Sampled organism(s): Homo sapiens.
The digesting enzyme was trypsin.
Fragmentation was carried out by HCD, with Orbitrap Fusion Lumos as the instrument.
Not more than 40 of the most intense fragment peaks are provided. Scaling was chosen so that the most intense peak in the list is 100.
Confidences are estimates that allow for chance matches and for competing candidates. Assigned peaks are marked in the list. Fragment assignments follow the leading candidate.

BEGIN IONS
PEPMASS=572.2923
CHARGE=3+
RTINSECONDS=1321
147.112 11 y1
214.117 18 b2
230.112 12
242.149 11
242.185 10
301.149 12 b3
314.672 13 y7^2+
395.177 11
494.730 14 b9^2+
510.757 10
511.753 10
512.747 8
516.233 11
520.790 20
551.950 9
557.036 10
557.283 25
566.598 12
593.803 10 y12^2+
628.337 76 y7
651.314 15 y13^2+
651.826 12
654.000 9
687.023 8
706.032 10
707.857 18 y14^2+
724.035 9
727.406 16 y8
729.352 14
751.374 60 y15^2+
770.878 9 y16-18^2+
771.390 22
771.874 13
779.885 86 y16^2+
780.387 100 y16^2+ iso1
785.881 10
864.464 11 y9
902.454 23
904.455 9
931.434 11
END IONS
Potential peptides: {"(cam)-VGSLDNAHHVPGGGNVK": "likely, 80%"}